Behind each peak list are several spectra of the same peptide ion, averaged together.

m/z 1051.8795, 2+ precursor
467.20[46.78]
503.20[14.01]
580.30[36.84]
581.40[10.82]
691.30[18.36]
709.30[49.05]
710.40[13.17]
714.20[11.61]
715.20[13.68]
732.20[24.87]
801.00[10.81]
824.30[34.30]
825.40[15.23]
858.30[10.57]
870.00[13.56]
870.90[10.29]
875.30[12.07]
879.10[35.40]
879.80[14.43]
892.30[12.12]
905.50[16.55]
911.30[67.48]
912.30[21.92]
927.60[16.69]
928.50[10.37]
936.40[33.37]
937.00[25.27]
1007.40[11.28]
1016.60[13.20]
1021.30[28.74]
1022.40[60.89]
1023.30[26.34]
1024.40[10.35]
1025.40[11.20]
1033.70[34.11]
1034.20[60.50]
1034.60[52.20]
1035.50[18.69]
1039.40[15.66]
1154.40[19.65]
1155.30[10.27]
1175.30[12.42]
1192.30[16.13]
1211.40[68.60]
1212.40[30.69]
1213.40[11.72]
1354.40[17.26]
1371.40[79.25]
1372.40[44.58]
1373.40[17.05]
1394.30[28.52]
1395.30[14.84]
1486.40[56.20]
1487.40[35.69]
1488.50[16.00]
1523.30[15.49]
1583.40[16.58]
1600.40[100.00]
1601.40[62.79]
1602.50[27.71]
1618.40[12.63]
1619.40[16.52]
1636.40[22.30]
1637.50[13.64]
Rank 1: AC[+57.0215]DGVNDC[+57.0215]GDQSDELC[+57.0215]C[+57.0215]K
Est. probability: 99%
Runners-up: nothing close
Modified residues: carbamidomethylation on C2, carbamidomethylation on C8, carbamidomethylation on C16 and carbamidomethylation on C17
Molecular formula: C77H123N25O36S4
Intensity explained: 72%
Cleavages seen: 14 of 17
Source protein: Complement factor I (Cfi, Q9WUW3)
Residues: 245-262
Taxon: Rattus norvegicus
Order not fixed by the main ion series: G4-V5, C16-K18
Peak labels: y3 = 467.20, y4 = 580.30, y5 = 709.30, y6 = 824.30, y7 = 911.30, y8 = 1039.40, y9 = 1154.40, y10 = 1211.40, y11 = 1371.40, y12 = 1486.40, y13 = 1600.40, y13^2 = 801.00, y15^2 = 879.10, y16^2 = 936.40, y17^2 = 1016.60, b5 = 503.20, b7 = 732.20, b8 = 892.30, b11 = 1192.30, b13 = 1394.30, b14 = 1523.30, b15 = 1636.40, y5-H2O = 691.30, y8-H2O = 1021.30, y11-NH3 = 1354.40, y13-NH3 = 1583.40, b7-H2O = 714.20, b7-NH3 = 715.20, b8-NH3 = 875.30, b11-NH3 = 1175.30, b15-H2O = 1618.40, b15-NH3 = 1619.40, y4 M+1 = 581.40, y5 M+1 = 710.40, y6 M+1 = 825.40, y7 M+1 = 912.30, y9 M+1 = 1155.30, y10 M+1 = 1212.40, y11 M+1 = 1372.40, b13 M+1 = 1395.30, y12 M+1 = 1487.40, y13 M+1 = 1601.40, b15 M+1 = 1637.50

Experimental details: Taxon: Rattus norvegicus. Ion dissociation was performed by CID. MS2 resolution: low (0.5 m/z tolerance).